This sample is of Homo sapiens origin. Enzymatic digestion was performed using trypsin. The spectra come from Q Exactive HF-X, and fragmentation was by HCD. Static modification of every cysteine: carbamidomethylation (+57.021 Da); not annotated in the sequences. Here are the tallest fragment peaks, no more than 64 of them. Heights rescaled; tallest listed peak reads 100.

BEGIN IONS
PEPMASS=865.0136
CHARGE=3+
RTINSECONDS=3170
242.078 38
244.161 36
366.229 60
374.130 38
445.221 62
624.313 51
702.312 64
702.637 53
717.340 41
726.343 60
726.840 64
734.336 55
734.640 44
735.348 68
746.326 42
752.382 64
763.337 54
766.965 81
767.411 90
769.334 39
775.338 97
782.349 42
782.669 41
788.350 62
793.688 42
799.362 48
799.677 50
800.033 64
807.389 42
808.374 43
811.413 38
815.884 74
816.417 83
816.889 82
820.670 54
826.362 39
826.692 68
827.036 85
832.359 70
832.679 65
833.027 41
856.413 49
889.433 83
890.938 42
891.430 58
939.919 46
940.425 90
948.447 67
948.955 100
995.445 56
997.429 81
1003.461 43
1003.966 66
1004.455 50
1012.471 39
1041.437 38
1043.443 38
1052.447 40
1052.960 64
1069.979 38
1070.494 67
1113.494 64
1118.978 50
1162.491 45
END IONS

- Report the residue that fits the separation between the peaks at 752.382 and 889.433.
  The interval measures 137.051 and matches histidine (H), residue mass 137.059.

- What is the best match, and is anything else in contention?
  GNSDQDS(+79.97)FLHENS(+79.97)LHQEESQK(+4.03) (prob. 0.99)

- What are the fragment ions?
  b3-17 (242.078), y3 (366.229), b4 (374.130), y7^2 (445.221), y5 (624.313), y12-98^2 (726.343), y12-98^2 13C (726.840), y6-17 (735.348), y6 (752.382), y12^2 (775.338), precursor-98^3 (832.359), y14-98^2 (856.413), y7 (889.433), y15-98^2 (939.919), y15-98^2 13C (940.425), y16-98^2 (997.429), y18-98^2 (1118.978), y19-98^2 (1162.491)

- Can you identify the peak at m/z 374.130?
  mz=374.130; ion=b4; description=the first 4 residues (GNSD), charge 1+